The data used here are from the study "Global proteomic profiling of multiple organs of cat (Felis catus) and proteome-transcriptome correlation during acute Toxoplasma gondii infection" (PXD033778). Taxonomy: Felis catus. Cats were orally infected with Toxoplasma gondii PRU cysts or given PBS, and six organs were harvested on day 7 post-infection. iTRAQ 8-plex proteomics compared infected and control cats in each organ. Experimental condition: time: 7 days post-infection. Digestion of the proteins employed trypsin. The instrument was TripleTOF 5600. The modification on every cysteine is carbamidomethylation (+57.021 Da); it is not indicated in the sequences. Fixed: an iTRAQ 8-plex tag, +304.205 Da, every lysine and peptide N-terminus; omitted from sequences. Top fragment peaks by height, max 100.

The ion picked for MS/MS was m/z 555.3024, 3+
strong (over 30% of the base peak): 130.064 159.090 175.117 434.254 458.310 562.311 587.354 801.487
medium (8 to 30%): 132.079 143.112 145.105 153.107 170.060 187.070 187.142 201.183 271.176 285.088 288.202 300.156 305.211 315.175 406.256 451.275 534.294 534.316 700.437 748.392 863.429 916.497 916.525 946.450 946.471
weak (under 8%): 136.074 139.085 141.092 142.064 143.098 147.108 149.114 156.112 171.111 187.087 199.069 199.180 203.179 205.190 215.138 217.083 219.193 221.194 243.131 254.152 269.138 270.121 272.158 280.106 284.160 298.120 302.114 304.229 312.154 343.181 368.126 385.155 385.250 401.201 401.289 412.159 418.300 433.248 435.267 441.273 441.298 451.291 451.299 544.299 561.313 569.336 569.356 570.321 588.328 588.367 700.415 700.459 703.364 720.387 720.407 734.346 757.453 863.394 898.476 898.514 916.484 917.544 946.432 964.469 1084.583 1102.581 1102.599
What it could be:
#1 EQWDTIEGLIR, probability 0.99
Calculated monoisotopic mass: 1662.8884 Da | Backbone bonds with an ion: 10 of 10 | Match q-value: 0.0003 | Residues the ladder does not order: none
Fragment matches: 175.12 y1 | 288.20 y2 | 401.29 y3 | 458.31 y4 | 587.35 y5 | 700.44 y6 | 801.49 y7 | 916.50 y8 | 1102.58 y9 | 434.25 b1 | 562.31 b2 | 748.39 b3 | 863.43 b4 | 964.47 b5 | 271.18 y2-17 | 569.34 y5-18 | 570.32 y5-17 | 898.51 y8-18 | 1084.58 y9-18 | 544.30 b2-18 | 946.45 b5-18 | 406.26 a1 | 534.32 a2 | 720.41 a3 | 171.11 internal GL | 187.07 internal EG | 199.07 internal DT-18 | 215.14 internal TI | 217.08 internal DT | 300.16 internal IEG | 302.11 internal WD | 401.20 internal TIEG | 159.09 immonium W | 305.21 whole tag